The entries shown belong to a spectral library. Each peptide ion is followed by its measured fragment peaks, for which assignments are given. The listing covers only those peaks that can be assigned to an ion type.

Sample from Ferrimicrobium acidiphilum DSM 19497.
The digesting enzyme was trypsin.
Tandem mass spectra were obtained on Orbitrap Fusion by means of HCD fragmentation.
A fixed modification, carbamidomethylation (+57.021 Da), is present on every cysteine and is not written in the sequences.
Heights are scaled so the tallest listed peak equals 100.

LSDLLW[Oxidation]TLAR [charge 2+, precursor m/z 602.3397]
1090.588 : 74% y9
1003.566 : 65% y8
888.531 : 25% y7
775.449 : 100% y6
662.363 : 96% y5
460.290 : 56% y4
316.151 : 44% b3
201.124 : 25% b2
175.118 : 19% y1
173.128 : 26% a2
159.093 : 21% imm W
Posterior probability: 0.90

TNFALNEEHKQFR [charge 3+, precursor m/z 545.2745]
1200.631 : 2% y9
1087.527 : 6% y8
973.492 : 5% y7
844.442 : 7% y6
772.367 : 3% b7-18
767.386 : 11% y12^2 13C
766.884 : 9% y12^2
758.375 : 8% y12-17^2
715.398 : 9% y5
709.864 : 100% y11^2
701.353 : 11% y11-17^2
700.845 : 2% y11-18^2
636.329 : 62% y10^2
627.323 : 2% y10-18^2
600.811 : 67% y9^2
592.799 : 3% b10^2
591.805 : 3% y9-18^2
578.338 : 6% y4
539.601 : 9% precursor-17^3
539.268 : 4% precursor-18^3
535.755 : 5% y8-17^2
487.244 : 4% y7^2
478.738 : 3% y7-17^2
478.246 : 2% y7-18^2
450.246 : 6% y3
422.720 : 2% y6^2
417.177 : 7% b4-17
363.166 : 5% b3
358.202 : 3% y5^2
346.139 : 4% b3-17
345.156 : 2% b3-18
322.187 : 2% y2
262.117 : 2% internal NF
234.123 : 2% internal NF-28
228.134 : 1% internal LN
219.113 : 2% internal FA
216.097 : 30% b2
199.070 : 4% b2-17
198.086 : 3% b2-18
191.118 : 2% internal FA-28
188.103 : 3% a2
175.118 : 1% y1
Posterior probability: 0.99